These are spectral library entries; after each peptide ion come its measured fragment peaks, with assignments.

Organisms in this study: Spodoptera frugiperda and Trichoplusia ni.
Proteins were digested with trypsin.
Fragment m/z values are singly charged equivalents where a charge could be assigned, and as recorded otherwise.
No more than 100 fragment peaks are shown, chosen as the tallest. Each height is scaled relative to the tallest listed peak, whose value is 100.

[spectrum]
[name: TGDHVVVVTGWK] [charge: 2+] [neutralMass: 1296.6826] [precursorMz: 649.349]
|| m/z || relative abundance || Ion ||
|| 129.102 || 7 || y1-H2O ||
|| 130.086 || 7 || y1-NH3 ||
|| 147.113 || 16 || y1 ||
|| 159.092 || 22 || imm(W) ||
|| 161.427 || 1 ||  ||
|| 173.128 || 1 ||  ||
|| 181.934 || 2 ||  ||
|| 199.144 || 2 || VV internal ||
|| 199.181 || 15 ||  ||
|| 215.103 || 2 ||  ||
|| 227.176 || 9 ||  ||
|| 237.134 || 3 || HV internal ||
|| 240.041 || 2 ||  ||
|| 249.160 || 3 ||  ||
|| 253.093 || 2 || DH internal ||
|| 255.384 || 2 ||  ||
|| 272.172 || 6 ||  ||
|| 314.805 || 2 ||  ||
|| 333.193 || 8 || y2 ||
|| 383.168 || 15 || a4 ||
|| 390.214 || 8 || y3 ||
|| 411.161 || 22 || b4 ||
|| 436.238 || 2 ||  ||
|| 482.236 || 16 || a5 ||
|| 491.263 || 14 || y4 ||
|| 510.232 || 26 || b5 ||
|| 551.269 || 2 ||  ||
|| 590.332 || 8 || y5 ||
|| 609.202 || 2 ||  ||
|| 609.300 || 21 || b6 ||
|| 609.496 || 2 ||  ||
|| 622.442 || 3 ||  ||
|| 640.353 || 2 || p-H2O++ ||
|| 640.846 || 7 ||  ||
|| 689.400 || 9 || y6 ||
|| 690.390 || 3 ||  ||
|| 708.367 || 22 || b7 ||
|| 788.464 || 46 || y7 ||
|| 796.343 || 2 ||  ||
|| 807.435 || 10 || b8 ||
|| 887.537 || 27 || y8 ||
|| 947.500 || 3 || b10-H2O ||
|| 948.487 || 2 ||  ||
|| 958.409 || 10 ||  ||
|| 965.500 || 9 || b10 ||
|| 1024.598 || 17 || y9 ||
|| 1065.559 || 2 ||  ||
|| 1071.490 || 19 ||  ||
|| 1297.694 || 100 || p ||
ID confidence: very strong, 99%

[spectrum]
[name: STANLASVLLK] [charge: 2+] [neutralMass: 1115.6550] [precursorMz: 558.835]
|| m/z || relative abundance || Ion ||
|| 120.080 || 2 ||  ||
|| 126.831 || 1 ||  ||
|| 129.102 || 4 || y1-H2O ||
|| 130.087 || 4 || y1-NH3 ||
|| 136.076 || 1 ||  ||
|| 141.066 || 2 ||  ||
|| 143.081 || 19 ||  ||
|| 145.061 || 2 ||  ||
|| 145.097 || 3 ||  ||
|| 147.113 || 13 || y1 ||
|| 149.275 || 1 ||  ||
|| 150.425 || 2 ||  ||
|| 157.133 || 2 ||  ||
|| 158.092 || 2 || AN-CO internal ||
|| 161.092 || 30 || a2 ||
|| 171.076 || 38 || b2-H2O ||
|| 186.088 || 11 || AN internal ||
|| 189.087 || 27 || b2 ||
|| 197.093 || 2 ||  ||
|| 199.182 || 2 ||  ||
|| 200.140 || 3 || NL-CO internal ||
|| 201.123 || 4 ||  ||
|| 228.133 || 6 || NL internal ||
|| 230.115 || 3 ||  ||
|| 242.114 || 27 || b3-H2O ||
|| 254.148 || 3 ||  ||
|| 258.147 || 3 || ASV internal ||
|| 260.127 || 3 || b3 ||
|| 260.198 || 18 || y2 ||
|| 287.137 || 3 || TAN internal ||
|| 299.172 || 7 || ANL internal ||
|| 300.155 || 7 ||  ||
|| 300.189 || 5 ||  ||
|| 325.188 || 4 ||  ||
|| 329.145 || 8 ||  ||
|| 339.131 || 3 ||  ||
|| 343.236 || 3 ||  ||
|| 353.184 || 2 ||  ||
|| 356.159 || 2 || b4-H2O ||
|| 357.139 || 3 || b4-NH3 ||
|| 371.229 || 12 || LASV internal ||
|| 373.280 || 16 || y3 ||
|| 374.167 || 10 || b4 ||
|| 375.225 || 2 ||  ||
|| 413.276 || 2 || SVLL internal ||
|| 442.230 || 4 ||  ||
|| 468.259 || 2 ||  ||
|| 470.227 || 4 || b5-NH3 ||
|| 472.350 || 3 || y4 ||
|| 484.312 || 3 ||  ||
|| 487.254 || 4 || b5 ||
|| 513.265 || 3 ||  ||
|| 514.434 || 2 ||  ||
|| 539.286 || 3 ||  ||
|| 549.836 || 3 || p-H2O++ ||
|| 598.357 || 3 ||  ||
|| 630.419 || 100 || y6 ||
|| 669.400 || 2 ||  ||
|| 743.503 || 53 || y7 ||
|| 790.451 || 3 ||  ||
|| 840.514 || 7 || y8-NH3 ||
|| 857.546 || 65 || y8 ||
|| 911.557 || 7 || y9-NH3 ||
|| 928.585 || 74 || y9 ||
|| 1040.588 || 3 ||  ||
ID confidence: very strong, 99%

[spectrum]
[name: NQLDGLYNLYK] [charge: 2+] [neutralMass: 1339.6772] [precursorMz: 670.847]
|| m/z || relative abundance || Ion ||
|| 120.081 || 4 ||  ||
|| 129.102 || 3 || y1-H2O ||
|| 130.065 || 3 ||  ||
|| 130.086 || 3 || y1-NH3 ||
|| 132.077 || 25 ||  ||
|| 136.076 || 34 || imm(Y) ||
|| 139.874 || 2 ||  ||
|| 147.113 || 5 || y1 ||
|| 155.687 || 2 ||  ||
|| 161.226 || 2 ||  ||
|| 168.424 || 3 ||  ||
|| 173.128 || 3 ||  ||
|| 175.119 || 9 ||  ||
|| 181.059 || 2 ||  ||
|| 187.107 || 4 ||  ||
|| 198.088 || 3 ||  ||
|| 200.139 || 2 ||  ||
|| 209.056 || 3 ||  ||
|| 226.083 || 22 || b2-NH3 ||
|| 233.092 || 4 ||  ||
|| 242.151 || 3 ||  ||
|| 243.109 || 41 || b2 ||
|| 251.103 || 18 ||  ||
|| 279.098 || 42 ||  ||
|| 286.136 || 3 ||  ||
|| 310.176 || 12 || y2 ||
|| 314.801 || 3 ||  ||
|| 332.166 || 5 ||  ||
|| 343.017 || 3 ||  ||
|| 356.192 || 9 || b3 ||
|| 360.029 || 4 ||  ||
|| 361.027 || 5 ||  ||
|| 366.172 || 3 ||  ||
|| 378.166 || 4 ||  ||
|| 391.194 || 17 ||  ||
|| 423.260 || 4 || y3 ||
|| 432.087 || 3 ||  ||
|| 447.189 || 4 ||  ||
|| 465.200 || 3 ||  ||
|| 476.624 || 3 ||  ||
|| 519.254 || 22 ||  ||
|| 537.302 || 5 || y4 ||
|| 604.828 || 3 ||  ||
|| 631.306 || 3 ||  ||
|| 632.337 || 50 ||  ||
|| 676.333 || 4 ||  ||
|| 700.368 || 19 || y5 ||
|| 745.422 || 49 ||  ||
|| 870.474 || 25 || y7 ||
|| 876.463 || 35 ||  ||
|| 946.477 || 4 ||  ||
|| 963.494 || 100 ||  ||
|| 985.493 || 46 || y8 ||
|| 1062.569 || 25 ||  ||
|| 1063.558 || 12 ||  ||
|| 1098.586 || 48 || y9 ||
|| 1177.598 || 12 ||  ||
|| 1236.622 || 4 ||  ||
ID confidence: very strong, 99%